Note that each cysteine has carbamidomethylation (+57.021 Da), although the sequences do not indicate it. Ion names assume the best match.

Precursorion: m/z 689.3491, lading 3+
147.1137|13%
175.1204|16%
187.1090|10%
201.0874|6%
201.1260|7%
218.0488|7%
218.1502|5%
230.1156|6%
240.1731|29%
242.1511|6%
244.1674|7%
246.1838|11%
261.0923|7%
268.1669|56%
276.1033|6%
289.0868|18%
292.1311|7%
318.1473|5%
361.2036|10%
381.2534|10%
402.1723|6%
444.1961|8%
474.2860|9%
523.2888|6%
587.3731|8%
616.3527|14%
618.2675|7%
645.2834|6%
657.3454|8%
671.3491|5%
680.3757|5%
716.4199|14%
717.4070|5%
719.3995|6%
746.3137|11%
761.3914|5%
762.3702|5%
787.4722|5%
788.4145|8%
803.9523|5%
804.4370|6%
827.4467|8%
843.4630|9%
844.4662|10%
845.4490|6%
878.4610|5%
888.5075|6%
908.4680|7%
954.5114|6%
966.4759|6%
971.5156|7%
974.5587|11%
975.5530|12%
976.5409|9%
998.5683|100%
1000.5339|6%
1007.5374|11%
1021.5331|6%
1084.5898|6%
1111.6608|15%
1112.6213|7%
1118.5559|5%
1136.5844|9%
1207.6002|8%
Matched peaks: y1 (147.1137), a2 (187.1090), y2 (246.1838), y3 (361.2036), y4 (474.2860), y5 (587.3731), b5 (618.2675), y6 (716.4199), b6 (746.3137), y7-NH3 (827.4467), y7 (844.4662), y8 (1007.5374), y9-H2O (1118.5559), y9 (1136.5844), y10 (1207.6002)
Top hit: DVM[+15.9949]QQQLAEYQELLDVK, probability 99%
PTMs: oxidation on M3 | Elemental formula: C89H144N22O32S | Mass error: +10.5 ppm | Explained intensity: 21% | Source protein: Lamin-B2 (LMNB2, Q03252) | Residues whose order the peaks leave open: D1-Q5

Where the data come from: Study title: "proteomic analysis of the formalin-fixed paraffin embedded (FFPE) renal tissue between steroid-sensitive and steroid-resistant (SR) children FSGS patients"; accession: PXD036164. Sampled organism(s): Homo sapiens. Conditions of this sample: material: kidney biopsy, formalin-fixed paraffin-embedded; clinical group: focal segmental glomerulosclerosis (children). The protein sample was treated with trypsin for digestion. The fragmentation method was HCD, and the measurements were made on Q Exactive HF.